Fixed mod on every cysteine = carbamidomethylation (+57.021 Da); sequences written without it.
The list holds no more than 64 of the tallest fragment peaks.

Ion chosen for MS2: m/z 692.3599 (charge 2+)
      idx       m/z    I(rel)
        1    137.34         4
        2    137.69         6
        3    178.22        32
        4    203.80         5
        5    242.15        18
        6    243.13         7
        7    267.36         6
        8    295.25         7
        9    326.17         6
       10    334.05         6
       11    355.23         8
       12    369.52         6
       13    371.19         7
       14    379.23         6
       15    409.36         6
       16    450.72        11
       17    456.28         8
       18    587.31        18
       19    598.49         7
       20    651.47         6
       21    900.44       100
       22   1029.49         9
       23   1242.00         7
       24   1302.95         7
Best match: AGILEPSEPSEVR, 0.90
Modifications: none | Elemental formula: C59H98N16O22 | Calculated monoisotopic mass: 1382.7042 Da | Mass error: +0.8 ppm | Intensity explained: 56% | Bonds covered: 4 of 12 | Residues the ladder does not order: A1-I3, P6-E8, P9-R13
Annotation:
ion	m/z
y8	900.44
b3	242.15
y5	587.31
y8 2+	450.72
y9	1029.49
b4	355.23
int. LE	243.13

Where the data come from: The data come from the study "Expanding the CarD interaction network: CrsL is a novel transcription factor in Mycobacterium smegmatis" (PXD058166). Taxonomy: Mycolicibacterium smegmatis. Sample details: material: cells; genotype: wild type (untagged); time: stationary phase (24 h); medium: Middlebrook 7H9 with 0.2% glycerol and 0.05% Tween 80; extract: anti-FLAG immunoprecipitation eluate. Proteins were cut into peptides with trypsin. The peptide ions were fragmented by HCD; the mass spectrometer was Orbitrap Fusion Lumos.